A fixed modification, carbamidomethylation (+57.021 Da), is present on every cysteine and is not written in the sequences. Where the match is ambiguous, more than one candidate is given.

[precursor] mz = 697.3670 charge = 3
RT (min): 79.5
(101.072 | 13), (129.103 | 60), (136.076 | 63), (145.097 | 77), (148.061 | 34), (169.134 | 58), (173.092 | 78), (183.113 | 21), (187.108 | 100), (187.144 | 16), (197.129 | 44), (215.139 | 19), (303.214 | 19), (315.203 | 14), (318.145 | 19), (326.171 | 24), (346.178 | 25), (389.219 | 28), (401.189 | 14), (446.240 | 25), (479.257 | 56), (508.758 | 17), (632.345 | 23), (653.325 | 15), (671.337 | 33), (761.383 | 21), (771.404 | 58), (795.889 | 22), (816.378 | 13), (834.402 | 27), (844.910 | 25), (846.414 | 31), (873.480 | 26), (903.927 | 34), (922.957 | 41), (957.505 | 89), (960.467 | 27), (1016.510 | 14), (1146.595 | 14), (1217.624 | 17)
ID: LTADQAAYISVPVEGPYKPA
Chance of being right: 0.90
Molecular formula: C96H148N22O30; Theoretical neutral mass: 2089.0732 Da; Mass error: +2.9 ppm; Share of listed intensity explained: 59%; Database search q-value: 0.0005; Protein: Adenosylhomocysteinase (AXG93_4360s1170, A0A176W2L4); Taxon: Marchantia polymorpha; Measured neutral mass: 2089.079 Da; Termini: one end was not made by the enzyme; Order taken from the database: L1-T2, A3-A7, I9-V11, P12-V13, G15-Y17, P19-A20
Assignments: Q immonium = 101.07, Y immonium = 136.08, internal-TA-CO = 145.10, internal-TA = 173.09, y2+ = 187.11, a2+ = 187.14, b2-H2O+ = 197.13, b2+ = 215.14, y3+ = 315.20, internal-GPY = 318.15, internal-PVE = 326.17, internal-PYK = 389.22, internal-GPYK = 446.24, y9++ = 479.26, y6+ = 632.35, b7-H2O+ = 653.33, b7+ = 671.34, y7+ = 761.38, b8+ = 834.40, y9+ = 957.51, b10-H2O+ = 1016.51

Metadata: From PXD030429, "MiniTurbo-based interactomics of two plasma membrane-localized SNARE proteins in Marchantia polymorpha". The sample was obtained from Marchantia polymorpha. enzyme=trypsin. The peptide ions were fragmented by HCD; the mass spectrometer was Q Exactive.